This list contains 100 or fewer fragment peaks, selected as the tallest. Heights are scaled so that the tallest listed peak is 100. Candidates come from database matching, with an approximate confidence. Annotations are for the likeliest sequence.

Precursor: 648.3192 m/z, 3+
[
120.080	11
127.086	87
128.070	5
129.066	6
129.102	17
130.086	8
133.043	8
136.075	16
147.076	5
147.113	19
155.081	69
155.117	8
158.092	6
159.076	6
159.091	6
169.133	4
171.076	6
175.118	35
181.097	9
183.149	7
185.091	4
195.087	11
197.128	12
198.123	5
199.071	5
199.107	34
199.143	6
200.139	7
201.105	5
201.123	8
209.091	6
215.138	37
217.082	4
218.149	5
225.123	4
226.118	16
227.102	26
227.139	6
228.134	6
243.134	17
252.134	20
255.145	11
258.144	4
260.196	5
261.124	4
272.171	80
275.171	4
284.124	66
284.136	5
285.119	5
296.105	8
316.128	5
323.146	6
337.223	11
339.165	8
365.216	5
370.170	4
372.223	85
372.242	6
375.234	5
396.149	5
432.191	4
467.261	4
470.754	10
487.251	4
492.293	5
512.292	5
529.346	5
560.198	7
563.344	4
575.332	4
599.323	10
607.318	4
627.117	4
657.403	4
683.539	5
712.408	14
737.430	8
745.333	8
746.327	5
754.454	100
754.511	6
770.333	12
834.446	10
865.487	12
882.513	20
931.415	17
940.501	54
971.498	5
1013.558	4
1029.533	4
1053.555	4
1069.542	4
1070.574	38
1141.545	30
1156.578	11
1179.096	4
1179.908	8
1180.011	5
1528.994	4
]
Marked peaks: 158.092: y1-NH3 | 175.118: y1 | 215.138: a2 | 225.123: b2-H2O | 243.134: b2 | 375.234: y3 | 470.754: y8++ | 512.292: y4 | 599.323: y5 | 712.408: y6 | 940.501: y8 | 1069.542: y9 | 1156.578: y10
What it could be: {"EIIGGTSESEPMLSHTVR": "90%"}
PTMs: none; Molecular formula: C81H135N23O30S; Calculated monoisotopic mass: 1941.9466 Da; Bonds covered: 9 of 17; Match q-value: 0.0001; Protein match: ORC ubiquitin ligase 1 (OBI1, Q5W0B1); Organism: Homo sapiens; Precursor neutral mass: 1941.936 Da

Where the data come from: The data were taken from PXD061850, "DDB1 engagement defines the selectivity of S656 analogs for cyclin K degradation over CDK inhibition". Organism of origin: Homo sapiens. The sample: strain: OCI-AML5; material: cells. The proteins were cleaved with trypsin. MS instrument: Q Exactive HF | fragmentation: HCD.